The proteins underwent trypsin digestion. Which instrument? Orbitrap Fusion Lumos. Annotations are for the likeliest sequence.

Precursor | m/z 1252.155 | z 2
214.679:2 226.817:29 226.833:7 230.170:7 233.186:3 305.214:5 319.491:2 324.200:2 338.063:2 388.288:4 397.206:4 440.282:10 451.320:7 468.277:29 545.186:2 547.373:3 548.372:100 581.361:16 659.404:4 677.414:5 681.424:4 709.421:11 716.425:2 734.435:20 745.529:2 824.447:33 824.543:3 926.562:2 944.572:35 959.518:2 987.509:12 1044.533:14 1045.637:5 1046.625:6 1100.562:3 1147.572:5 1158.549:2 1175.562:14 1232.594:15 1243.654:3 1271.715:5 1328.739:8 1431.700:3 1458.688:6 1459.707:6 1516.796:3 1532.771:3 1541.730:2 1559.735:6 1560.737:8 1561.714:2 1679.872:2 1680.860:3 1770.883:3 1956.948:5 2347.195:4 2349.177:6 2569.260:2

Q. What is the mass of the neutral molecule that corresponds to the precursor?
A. In daltons, 2502.295, from (m/z − 1.00728) × 2.

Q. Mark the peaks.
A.
y2	548.372
y6	944.572
b4	824.447
b1	468.277
y4	734.435
b2	581.361
b8	1232.594
b6	1044.533
b7	1175.562
b5	987.509
b3	709.421
a1	440.282
b11 isotope	1560.737
y10	1328.739
y1	451.320
b10	1458.688
b11	1559.735
y3	677.414
y9	1271.715
a7	1147.572
tag ion	305.214
y3-18	659.404
internal PLGE	397.206
a3	681.424
y12	1516.796
b11-18	1541.730
y6-18	926.562
a5	959.518
y4-18	716.425
y13	1679.872
b7-17	1158.549

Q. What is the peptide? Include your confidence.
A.
  (tmtpro)-YLQDYGMGPETPLGEPK(tmtpro) | 99%

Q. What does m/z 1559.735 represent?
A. It is b11 at m/z 1559.735: the first 11 residues (YLQDYGMGPET), charge 1+.

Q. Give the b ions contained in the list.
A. b1, b2, b3, b4, b5, b6, b7, b8, b10 and b11.